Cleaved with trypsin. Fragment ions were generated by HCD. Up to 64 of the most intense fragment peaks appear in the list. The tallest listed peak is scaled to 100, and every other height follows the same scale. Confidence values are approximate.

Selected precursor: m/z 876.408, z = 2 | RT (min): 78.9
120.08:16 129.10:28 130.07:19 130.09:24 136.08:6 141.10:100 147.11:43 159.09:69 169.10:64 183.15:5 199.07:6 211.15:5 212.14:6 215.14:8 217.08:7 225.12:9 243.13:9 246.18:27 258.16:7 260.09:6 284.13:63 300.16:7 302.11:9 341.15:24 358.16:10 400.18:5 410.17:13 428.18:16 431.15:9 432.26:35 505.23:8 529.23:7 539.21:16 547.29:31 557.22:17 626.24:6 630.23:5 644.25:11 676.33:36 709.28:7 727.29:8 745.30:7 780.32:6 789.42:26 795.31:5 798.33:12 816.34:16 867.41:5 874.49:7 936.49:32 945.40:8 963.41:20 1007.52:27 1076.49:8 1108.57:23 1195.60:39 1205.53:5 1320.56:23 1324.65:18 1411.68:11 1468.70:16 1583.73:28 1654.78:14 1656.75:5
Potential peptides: {"PADGSESTAFIEDWVK": "secure, 99%"}
Modified residues: none | Intensity explained: 92% | Bond coverage: 15 of 15 | Peptide ends: one end was not made by the enzyme | Order not shown by the fragments: none
Annotation: 141.10 -> a2, 159.09 -> imm W, 169.10 -> b2, 284.13 -> b3, 147.11 -> y1, 1195.60 -> y10, 676.33 -> y5, 432.26 -> y3, 936.49 -> y7, 547.29 -> y4, 1583.73 -> y14, 129.10 -> y1-H2O, 246.18 -> y2, 1007.52 -> y8, 789.42 -> y6, 130.09 -> y1-NH3, 341.15 -> b4, 1108.57 -> y9, 1320.56 -> b13, 963.41 -> b10, 1324.65 -> y11, 557.22 -> b6, 120.08 -> imm F, 1468.70 -> y13, 539.21 -> b6-H2O, 816.34 -> b9, 428.18 -> b5, 1654.78 -> y15, 410.17 -> b5-H2O, 798.33 -> b9-H2O, 1411.68 -> y12, 644.25 -> b7, 358.16 -> IED internal, 225.12 -> IE-H2O internal, 302.11 -> DW internal, 243.13 -> IE internal, 431.15 -> EDW internal, 945.40 -> b10-H2O, 727.29 -> b8-H2O, 1076.49 -> b11, 505.23 -> FIED internal, 215.14 -> IE-CO internal, 529.23 -> a6, 745.30 -> b8, 217.08 -> SE internal, 199.07 -> SE-H2O internal, 626.24 -> b7-H2O, 260.09 -> DGS internal, 867.41 -> precursor-H2O^2, 400.18 -> a5, 1205.53 -> b12